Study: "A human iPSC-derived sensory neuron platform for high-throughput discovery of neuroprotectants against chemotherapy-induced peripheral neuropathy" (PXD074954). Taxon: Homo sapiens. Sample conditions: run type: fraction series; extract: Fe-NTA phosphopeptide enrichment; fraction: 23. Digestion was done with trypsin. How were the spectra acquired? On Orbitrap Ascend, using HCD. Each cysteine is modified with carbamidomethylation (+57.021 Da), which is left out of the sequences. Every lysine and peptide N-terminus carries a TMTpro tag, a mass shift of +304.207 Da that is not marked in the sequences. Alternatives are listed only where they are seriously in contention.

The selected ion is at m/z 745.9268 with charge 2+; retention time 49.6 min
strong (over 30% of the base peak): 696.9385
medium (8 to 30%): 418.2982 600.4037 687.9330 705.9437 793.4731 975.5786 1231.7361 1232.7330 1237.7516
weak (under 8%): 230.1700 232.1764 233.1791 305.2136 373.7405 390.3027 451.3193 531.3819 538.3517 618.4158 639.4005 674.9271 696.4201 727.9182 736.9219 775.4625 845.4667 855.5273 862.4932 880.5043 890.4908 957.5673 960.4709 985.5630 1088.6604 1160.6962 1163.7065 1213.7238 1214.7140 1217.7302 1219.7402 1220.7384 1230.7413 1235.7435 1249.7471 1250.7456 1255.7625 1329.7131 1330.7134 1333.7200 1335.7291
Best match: LLS[Phospho]PGTSK (99%)
PTMs: phosphorylation on S3; Elemental formula: C51[13C]14H114N11[15N]4O21P; Monoisotopic mass: 1489.8402 Da; Error: -0.8 ppm; Intensity explained: 66%; Bond coverage: 7 of 7; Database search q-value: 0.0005; Protein match: Intersectin-1 (ITSN1, Q15811); Protein positions: 1135-1142; Protein's organism: Homo sapiens; Precursor neutral mass: 1489.839 Da; Stretches of unproven order: none
Labelled peaks: 305.21 = whole tag; 390.30 = a1; 418.30 = b1; 451.32 = y1; 531.38 = b2; 538.35 = y2; 600.40 = b3-H3PO4; 639.40 = y3; 696.42 = y4; 696.94 = prec-H3PO4++; 736.92 = prec-H2O++; 775.46 = y5-H2O; 793.47 = y5; 855.53 = b6-H3PO4; 862.49 = y6-H3PO4; 960.47 = y6; 975.58 = y7-H3PO4